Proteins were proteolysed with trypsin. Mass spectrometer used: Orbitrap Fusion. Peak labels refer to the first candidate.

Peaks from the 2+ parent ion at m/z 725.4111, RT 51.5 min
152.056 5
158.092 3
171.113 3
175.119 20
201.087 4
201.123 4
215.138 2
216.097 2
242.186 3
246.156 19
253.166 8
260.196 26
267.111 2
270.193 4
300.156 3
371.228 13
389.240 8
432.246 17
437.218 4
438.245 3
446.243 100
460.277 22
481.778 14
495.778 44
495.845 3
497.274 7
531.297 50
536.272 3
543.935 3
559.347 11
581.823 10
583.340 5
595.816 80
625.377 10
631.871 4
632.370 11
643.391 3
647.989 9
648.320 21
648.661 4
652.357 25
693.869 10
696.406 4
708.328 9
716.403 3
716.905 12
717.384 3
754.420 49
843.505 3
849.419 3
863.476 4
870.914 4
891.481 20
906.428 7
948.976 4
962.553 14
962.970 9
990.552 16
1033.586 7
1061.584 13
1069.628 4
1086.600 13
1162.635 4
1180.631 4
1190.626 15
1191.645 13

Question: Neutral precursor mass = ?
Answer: Evaluating 2 × (m/z − 1.00728) gives 1448.808 Da.

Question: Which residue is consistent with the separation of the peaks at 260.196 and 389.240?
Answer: Taking the difference yields 129.044, in agreement with glutamate (E), residue mass 129.043.

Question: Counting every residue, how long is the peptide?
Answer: Peptide length = 13 residues.

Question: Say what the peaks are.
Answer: 260.196 [y2 +LK], 389.240 [y3 +E], 460.277 [y4 +A], 559.347 [y5 +V], 696.406 [y6 +H], 1180.631 [y11], 270.193 [b2 +IR], 625.377 [b6], 754.420 [b7 +E], 891.481 [b8 +H], 446.243 [b8++], 990.552 [b9 +V], 495.778 [b9++], 1061.584 [b10 +A], 531.297 [b10++], 1190.626 [b11 +E], 595.816 [b11++], 652.357 [b12++ +L], 242.186 [y2-H2O], 371.228 [y3-H2O], 253.166 [b2-NH3], 438.245 [b4-NH3], 962.553 [a9], 1033.586 [a10], 1162.635 [a11], 716.403 [precursor-H2O++], 716.905 [precursor-NH3++], 171.113 [int VA], 201.087 [int AE], 267.111 [int EH], 300.156 [int VAE]

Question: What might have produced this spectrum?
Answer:
- IRGQVAEHVAELK: firm, 99%

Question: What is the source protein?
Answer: Bifunctional protein FolD 1/3 (folD1, Q5LNV2, Ruegeria pomeroyi), residues 15 to 27.